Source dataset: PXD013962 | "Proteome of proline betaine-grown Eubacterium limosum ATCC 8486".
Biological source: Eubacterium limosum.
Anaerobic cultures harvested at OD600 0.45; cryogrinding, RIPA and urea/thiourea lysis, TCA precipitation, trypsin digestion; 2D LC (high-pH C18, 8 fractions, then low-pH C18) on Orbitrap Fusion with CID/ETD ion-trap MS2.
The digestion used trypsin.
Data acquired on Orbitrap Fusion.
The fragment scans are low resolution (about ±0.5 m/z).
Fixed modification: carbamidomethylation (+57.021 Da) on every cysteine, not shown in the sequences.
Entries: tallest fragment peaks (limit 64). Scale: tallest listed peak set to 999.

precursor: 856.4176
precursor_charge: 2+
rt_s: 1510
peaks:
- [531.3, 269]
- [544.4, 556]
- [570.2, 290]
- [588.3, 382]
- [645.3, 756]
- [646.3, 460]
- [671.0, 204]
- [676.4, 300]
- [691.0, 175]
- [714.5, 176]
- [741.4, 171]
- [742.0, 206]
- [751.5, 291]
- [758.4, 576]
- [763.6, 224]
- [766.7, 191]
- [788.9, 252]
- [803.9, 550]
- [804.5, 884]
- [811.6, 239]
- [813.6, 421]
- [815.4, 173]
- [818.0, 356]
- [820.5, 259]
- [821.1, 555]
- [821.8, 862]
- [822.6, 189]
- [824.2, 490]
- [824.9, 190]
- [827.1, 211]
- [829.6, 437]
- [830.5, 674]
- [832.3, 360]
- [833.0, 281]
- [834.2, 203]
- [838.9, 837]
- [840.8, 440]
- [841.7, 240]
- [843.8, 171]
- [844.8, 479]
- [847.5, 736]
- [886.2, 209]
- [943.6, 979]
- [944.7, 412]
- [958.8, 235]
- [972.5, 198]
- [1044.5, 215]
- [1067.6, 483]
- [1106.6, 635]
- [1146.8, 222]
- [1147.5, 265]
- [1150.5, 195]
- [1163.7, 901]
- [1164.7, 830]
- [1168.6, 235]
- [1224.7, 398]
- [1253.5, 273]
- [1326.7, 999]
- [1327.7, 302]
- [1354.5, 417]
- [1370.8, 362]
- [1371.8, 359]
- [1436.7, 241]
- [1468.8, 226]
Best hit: IGGGTYGYNAITGENPK 99%
Modified residues: none
Molecular formula: C75H114N20O26
Share of listed intensity explained: 41%
Backbone bonds with an ion: 10 of 16
Precursor neutral mass: 1710.821 Da
Stretches of unproven order: I1-G4, G13-N15, P16-K17
Peak assignments:
b6-H2O	531.3
y5	544.4
b7-H2O	588.3
y6	645.3
y13 2+	714.5
y7-NH3 or a8	741.4
b8-H2O	751.5
y7	758.4
y8	829.6
precursor-H2O 2+	847.5
y9	943.6
y9 isotope	944.7
b11	1067.6
y10	1106.6
y11	1163.7
y11 isotope	1164.7
b12	1168.6
y12	1326.7
y12 isotope	1327.7
b15	1468.8